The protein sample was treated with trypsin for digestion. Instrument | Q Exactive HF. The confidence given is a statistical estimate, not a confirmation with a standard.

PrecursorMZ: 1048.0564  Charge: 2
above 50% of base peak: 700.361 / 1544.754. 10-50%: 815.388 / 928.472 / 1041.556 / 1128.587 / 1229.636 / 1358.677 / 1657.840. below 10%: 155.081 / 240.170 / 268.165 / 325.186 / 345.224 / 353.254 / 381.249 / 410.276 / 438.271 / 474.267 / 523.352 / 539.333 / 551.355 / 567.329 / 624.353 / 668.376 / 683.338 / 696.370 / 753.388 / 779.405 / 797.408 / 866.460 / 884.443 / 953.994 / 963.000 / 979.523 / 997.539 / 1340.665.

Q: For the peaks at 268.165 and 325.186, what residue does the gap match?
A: Spacing 57.021 -> glycine (G), residue mass 57.021.

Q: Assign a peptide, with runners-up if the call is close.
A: GIPGLLWETSLLDPEEGIR (99%)

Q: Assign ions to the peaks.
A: 345.224: y3 | 474.267: y4 | 700.361: y6 | 815.388: y7 | 928.472: y8 | 1041.556: y9 | 1128.587: y10 | 1229.636: y11 | 1358.677: y12 | 1544.754: y13 | 1657.840: y14 | 963.000: y17 2+ | 268.165: b3 | 325.186: b4 | 438.271: b5 | 551.355: b6 | 683.338: y6-NH3 | 1340.665: y12-H2O | 953.994: y17-H2O 2+ | 240.170: a3 | 410.276: a5 | 155.081: internal-PG | 381.249: internal-IPGL | 567.329: internal-PGLLW | 696.370: internal-PGLLWE

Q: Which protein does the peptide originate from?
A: Citrate synthase (PPAR00522_LOCUS15355, A0A6U0X887, Polytomella parva), residues 76 to 94.

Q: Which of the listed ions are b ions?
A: b3, b4, b5 and b6.